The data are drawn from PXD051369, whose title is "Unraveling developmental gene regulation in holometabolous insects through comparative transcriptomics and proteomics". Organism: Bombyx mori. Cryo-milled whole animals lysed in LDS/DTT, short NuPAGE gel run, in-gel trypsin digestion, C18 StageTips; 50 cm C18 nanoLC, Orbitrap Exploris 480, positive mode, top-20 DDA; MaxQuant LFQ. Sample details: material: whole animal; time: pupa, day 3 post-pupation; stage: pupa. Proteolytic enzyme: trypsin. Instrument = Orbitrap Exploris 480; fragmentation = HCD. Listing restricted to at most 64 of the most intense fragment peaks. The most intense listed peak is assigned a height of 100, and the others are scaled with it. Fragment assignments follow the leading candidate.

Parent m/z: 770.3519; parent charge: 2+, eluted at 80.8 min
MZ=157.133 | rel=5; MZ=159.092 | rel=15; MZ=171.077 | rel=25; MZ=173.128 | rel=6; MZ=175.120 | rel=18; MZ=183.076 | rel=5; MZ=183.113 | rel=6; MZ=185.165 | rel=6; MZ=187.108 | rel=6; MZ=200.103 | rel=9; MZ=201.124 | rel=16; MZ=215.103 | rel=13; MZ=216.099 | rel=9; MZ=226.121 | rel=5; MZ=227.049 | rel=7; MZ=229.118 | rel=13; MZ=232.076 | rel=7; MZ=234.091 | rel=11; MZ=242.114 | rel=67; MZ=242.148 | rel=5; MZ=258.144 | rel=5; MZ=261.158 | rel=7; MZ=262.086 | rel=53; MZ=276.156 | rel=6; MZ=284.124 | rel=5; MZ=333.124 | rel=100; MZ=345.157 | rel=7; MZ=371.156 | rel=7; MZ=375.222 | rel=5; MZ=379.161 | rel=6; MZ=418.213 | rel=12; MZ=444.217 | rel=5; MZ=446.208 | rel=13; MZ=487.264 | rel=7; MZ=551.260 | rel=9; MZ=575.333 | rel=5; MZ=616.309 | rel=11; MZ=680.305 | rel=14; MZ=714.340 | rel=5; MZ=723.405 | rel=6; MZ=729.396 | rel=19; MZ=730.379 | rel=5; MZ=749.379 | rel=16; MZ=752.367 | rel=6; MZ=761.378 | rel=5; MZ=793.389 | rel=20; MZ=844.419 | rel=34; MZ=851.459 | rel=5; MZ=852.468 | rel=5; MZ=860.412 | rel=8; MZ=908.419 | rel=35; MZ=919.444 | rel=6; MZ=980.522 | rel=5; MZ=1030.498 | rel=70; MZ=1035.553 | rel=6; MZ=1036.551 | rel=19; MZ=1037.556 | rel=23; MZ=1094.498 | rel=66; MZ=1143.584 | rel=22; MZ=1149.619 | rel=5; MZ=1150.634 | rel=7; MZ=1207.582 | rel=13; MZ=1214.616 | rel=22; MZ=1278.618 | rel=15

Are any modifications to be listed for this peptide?
Yes, it has carbamidomethylation on C2 and oxidation on M10.

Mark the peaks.
mz,ion
175.120,y1
551.260,y4
680.305,y5
793.389,y6
908.419,y7
1094.498,y8
1207.582,y9
1278.618,y10
262.086,b2
333.124,b3
446.208,b4
487.264,y4-CH4SO
616.309,y5-CH4SO
729.396,y6-CH4SO
844.419,y7-CH4SO
1030.498,y8-CH4SO
1143.584,y9-CH4SO
1214.616,y10-CH4SO
234.091,a2
418.213,a4
159.092,imm. W

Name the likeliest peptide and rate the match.
TC[+57.0215]AIWDIETM[+15.9949]QR (confidence 99%)

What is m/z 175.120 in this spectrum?
The ion at m/z 175.120 is y1, corresponding to the last residue (R), charge 1+.

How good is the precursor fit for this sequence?
Using the theoretical m/z of 770.3502, one obtains an error of +2.3 ppm.

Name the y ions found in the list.
y1, y4, y5, y6, y7, y8, y9 and y10.

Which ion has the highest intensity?
Peak at m/z 333.124, assigned b3: the first 3 residues (TCA), charge 1+.